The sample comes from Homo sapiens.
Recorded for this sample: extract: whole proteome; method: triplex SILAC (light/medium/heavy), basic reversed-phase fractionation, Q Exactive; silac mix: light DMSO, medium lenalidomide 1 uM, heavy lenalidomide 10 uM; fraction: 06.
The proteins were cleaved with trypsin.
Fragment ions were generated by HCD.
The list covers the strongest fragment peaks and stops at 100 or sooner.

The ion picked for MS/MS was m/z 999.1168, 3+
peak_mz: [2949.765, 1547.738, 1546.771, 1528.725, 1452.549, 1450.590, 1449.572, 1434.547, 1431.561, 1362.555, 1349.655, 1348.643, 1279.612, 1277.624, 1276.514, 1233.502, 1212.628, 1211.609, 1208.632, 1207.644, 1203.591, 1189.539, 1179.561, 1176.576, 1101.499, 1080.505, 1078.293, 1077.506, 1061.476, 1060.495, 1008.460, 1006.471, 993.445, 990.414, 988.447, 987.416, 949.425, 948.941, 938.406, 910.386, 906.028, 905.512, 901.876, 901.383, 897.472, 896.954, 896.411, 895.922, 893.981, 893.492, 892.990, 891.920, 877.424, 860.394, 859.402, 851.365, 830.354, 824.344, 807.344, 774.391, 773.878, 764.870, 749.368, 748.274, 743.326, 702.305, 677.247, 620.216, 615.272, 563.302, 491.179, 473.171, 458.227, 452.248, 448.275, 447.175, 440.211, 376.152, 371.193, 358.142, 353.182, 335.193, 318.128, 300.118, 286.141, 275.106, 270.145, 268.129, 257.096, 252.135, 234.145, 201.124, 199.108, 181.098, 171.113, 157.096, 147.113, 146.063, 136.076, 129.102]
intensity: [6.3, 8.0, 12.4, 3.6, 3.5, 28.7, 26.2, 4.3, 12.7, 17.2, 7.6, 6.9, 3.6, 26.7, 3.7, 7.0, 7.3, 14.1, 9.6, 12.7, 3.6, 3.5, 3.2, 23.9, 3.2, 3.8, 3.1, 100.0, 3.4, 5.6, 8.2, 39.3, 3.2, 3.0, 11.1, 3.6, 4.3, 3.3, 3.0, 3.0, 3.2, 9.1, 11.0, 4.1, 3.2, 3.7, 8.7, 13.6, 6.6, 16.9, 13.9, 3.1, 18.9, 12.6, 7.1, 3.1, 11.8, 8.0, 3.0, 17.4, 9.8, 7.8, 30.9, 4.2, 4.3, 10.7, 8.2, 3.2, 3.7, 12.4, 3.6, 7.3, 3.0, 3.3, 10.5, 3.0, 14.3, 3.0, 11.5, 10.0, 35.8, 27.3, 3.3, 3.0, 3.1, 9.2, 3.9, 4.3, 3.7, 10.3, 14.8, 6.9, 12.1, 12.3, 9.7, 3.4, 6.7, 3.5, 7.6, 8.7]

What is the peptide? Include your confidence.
{"[Acetyl]-MTTDEGAKNNEESPTATVAEQGEDITSK": 0.99}

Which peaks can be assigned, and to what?
129.102 is y1-H2O; 146.063 is a1; 147.113 is y1; 171.113 is VA internal; 181.098 is PT-H2O internal; 199.108 is PT internal; 201.124 is TV internal; 234.145 is y2; 252.135 is PTA-H2O internal; 257.096 is b2-H2O; 268.129 is SPT-H2O internal; 270.145 is PTA internal; 275.106 is b2; 286.141 is SPT internal; 300.118 is TTD-H2O internal; 318.128 is TTD internal; 335.193 is y3; 358.142 is b3-H2O; 371.193 is PTAT internal; 376.152 is b3; 447.175 is TTDE internal; 448.275 is y4; 473.171 is b4-H2O; 491.179 is b4; 563.302 is y5; 620.216 is b5; 677.247 is b6; 748.274 is b7; 749.368 is y7; 764.870 is y15-H2O++; 773.878 is y15++; 824.344 is b15++; 851.365 is b16-NH3++; 859.402 is y8-H2O; 860.394 is y8-NH3; 877.424 is y8; 901.383 is b17-H2O++; 901.876 is b17-NH3++; 910.386 is b17++; 988.447 is y9-H2O; 990.414 is b9; 993.445 is p-NH3+++; 1006.471 is y9; 1060.495 is y20++; 1077.506 is y10; 1176.576 is y11; 1179.561 is y23-H2O++; 1233.502 is b11; 1277.624 is y12; 1348.643 is y13; 1349.655 is y13 13C; 1362.555 is b12; 1431.561 is b13-H2O; 1449.572 is b13; 1528.725 is y15-H2O; 1546.771 is y15

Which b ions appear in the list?
b2, b3, b4, b5, b6, b7, b9, b11, b12, b13, b15 and b17.

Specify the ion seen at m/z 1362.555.
m/z 1362.555: b12, the first 12 residues (MTTDEGAKNNEE), charge 1+.

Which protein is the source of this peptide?
Peptidyl-prolyl cis-trans isomerase FKBP5 (FKBP5, Q13451), residues 1 to 28.

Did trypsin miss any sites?
Uncut after K8; total 1.